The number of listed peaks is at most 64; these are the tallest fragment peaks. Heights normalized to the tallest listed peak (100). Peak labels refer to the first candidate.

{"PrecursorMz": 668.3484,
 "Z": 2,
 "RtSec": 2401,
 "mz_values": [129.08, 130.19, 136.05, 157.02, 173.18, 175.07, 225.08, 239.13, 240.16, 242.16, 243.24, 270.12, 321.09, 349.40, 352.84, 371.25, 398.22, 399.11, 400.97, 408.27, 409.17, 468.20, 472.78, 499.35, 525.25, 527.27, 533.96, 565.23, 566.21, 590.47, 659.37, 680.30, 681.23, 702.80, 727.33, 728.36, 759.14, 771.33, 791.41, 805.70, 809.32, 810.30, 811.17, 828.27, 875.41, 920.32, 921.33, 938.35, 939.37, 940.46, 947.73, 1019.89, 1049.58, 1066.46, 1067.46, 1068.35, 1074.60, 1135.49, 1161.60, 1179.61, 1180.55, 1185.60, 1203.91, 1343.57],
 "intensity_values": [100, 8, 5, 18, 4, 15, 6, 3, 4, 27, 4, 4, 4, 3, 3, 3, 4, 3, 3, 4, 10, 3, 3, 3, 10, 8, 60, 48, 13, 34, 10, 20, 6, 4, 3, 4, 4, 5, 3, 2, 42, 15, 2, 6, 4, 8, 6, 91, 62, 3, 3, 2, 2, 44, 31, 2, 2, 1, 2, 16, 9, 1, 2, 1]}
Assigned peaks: 175.07 = y1 | 409.17 = y3 | 565.23 = y5 | 680.30 = y6 | 809.32 = y7 | 938.35 = y8 | 1066.46 = y9 | 533.96 = y9 2+ | 1179.61 = y10 | 590.47 = y10 2+ | 157.02 = b2 | 270.12 = b3 | 398.22 = b4 | 527.27 = b5 | 771.33 = b7 | 828.27 = b8 | 321.09 = y2-NH3 | 791.41 = y7-H2O | 920.32 = y8-H2O | 129.08 = a2 | 242.16 = a3 | 499.35 = a5 | 525.25 = y9-H2O 2+ or y9-NH3 2+ | 659.37 = precursor-H2O 2+ | 136.05 = imm. Y | 566.21 = y5 13C | 681.23 = y6 13C | 810.30 = y7 13C | 939.37 = y8 13C | 1067.46 = y9 13C | 1180.55 = y10 13C
Candidate peptides:
#1 GVLKEEDGVAYR (99%)
Error: -0.6 ppm; Explained intensity: 88%; Cleavages seen: 9 of 11; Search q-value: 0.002; Precursor neutral mass: 1334.682 Da; Residues the ladder does not order: G1-V2, A10-Y11

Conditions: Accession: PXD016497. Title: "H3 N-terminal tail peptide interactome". The sample under study is from Xenopus laevis. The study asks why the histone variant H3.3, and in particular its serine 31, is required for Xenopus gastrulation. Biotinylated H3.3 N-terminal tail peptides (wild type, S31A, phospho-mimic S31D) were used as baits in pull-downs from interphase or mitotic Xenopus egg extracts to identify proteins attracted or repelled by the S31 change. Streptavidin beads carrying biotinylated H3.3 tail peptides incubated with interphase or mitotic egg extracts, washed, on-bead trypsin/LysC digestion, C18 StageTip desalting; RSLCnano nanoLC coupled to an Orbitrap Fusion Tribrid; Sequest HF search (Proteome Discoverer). Recorded for this sample: material: egg extract; extract: biotinylated H3.3 N-terminal tail peptide pull-down, streptavidin beads. Digestion was done with trypsin. The spectra were recorded with HCD fragmentation. Expect fragment mass errors of up to 0.5 m/z.